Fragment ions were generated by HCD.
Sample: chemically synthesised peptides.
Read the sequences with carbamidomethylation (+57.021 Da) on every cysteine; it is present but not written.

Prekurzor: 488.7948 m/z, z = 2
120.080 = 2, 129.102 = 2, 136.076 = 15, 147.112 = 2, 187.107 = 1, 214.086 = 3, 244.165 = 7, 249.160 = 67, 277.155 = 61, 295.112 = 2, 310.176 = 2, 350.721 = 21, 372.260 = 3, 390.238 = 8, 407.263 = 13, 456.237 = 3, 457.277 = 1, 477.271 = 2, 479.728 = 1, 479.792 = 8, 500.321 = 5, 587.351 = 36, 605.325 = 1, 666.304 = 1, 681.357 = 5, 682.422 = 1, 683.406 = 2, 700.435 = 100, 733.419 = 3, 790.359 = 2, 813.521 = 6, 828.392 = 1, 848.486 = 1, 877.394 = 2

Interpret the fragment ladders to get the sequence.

At charge 2+, a precursor m/z of 488.7948 gives a neutral mass of 975.575 Da.

y ions in order from the C-terminus, measured from water plus a proton (19.018):
y1 147.112: +128.094 = K
y2 244.165: +97.053 = P
y3 372.260: +128.095 = K
y4 500.321: +128.061 = Q
y5 587.351: +87.030 = S
y6 700.435: +113.084 = L/I
y7 813.521: +113.086 = L/I
The whole peptide (MH+) lies 163.06 above the last y ion, matching Y

In the b series, reading runs from the N-terminus and begins at a proton (1.007):
b2 277.155: +276.148 = a gap consistent with L/I + Y
b3 390.238: +113.083 = L/I
b4 477.271: +87.033 = S
b5 605.325: +128.054 = Q
b6 733.419: +128.094 = K
From the final b ion to the whole peptide (MH+ minus water): 225.15 = a gap consistent with K + P

Match: YLLSQKPK, calculated mass 975.575 Da. The masses do not tell L from I, so that choice is not read from the ladders.

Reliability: 0.99
Fragment matches: 129.10 y1-H2O; 136.08 immonium Y; 147.11 y1; 244.17 y2; 249.16 a2; 277.16 b2; 350.72 y6++; 372.26 y3; 390.24 b3; 407.26 y7++; 457.28 internal LSQK; 477.27 b4; 479.79 precursor-H2O++; 500.32 y4; 587.35 y5; 605.33 b5; 682.42 y6-H2O; 683.41 y6-NH3; 700.44 y6; 733.42 b6; 813.52 y7